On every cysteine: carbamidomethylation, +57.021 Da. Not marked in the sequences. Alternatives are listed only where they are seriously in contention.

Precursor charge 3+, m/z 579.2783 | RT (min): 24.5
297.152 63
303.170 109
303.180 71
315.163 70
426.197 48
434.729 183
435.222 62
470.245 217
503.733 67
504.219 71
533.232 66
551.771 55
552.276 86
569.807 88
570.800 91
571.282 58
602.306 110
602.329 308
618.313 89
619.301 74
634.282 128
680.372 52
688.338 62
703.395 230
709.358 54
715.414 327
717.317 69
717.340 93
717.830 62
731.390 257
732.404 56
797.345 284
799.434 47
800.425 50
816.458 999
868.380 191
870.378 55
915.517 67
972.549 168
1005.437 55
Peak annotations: 303.18 (y2) | 434.73 (b8++) | 470.25 (b9++) | 533.23 (y4) | 551.77 (b10++) | 602.31 (b11++) | 618.31 (b6) | 634.28 (y5) | 703.40 (a7) | 717.32 (b13++) | 717.83 (y12-NH3++) | 731.39 (b7) | 797.35 (y6) | 868.38 (y7) | 1005.44 (y8)
Shortlist:
1) RGAMTTIHAYTN(deam)DQR | probable, 90%
Modified residues: deamidation on N12
Formula: C71H114N24O25S
Calculated monoisotopic mass: 1734.8108 Da
Precursor mass error: +1.3 ppm
Residues whose order the peaks leave open: R1-T6, N12-D13, Q14-R15

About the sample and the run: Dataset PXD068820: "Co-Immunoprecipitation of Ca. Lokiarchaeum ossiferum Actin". Derived from Candidatus Lokiarchaeum ossiferum. Experimental condition: material: formaldehyde-crosslinked cell lysate; treatment: IgG beads (control); extract: immunoprecipitation, on-bead digest. The proteins had been digested by trypsin. The instrument in this experiment was timsTOF HT.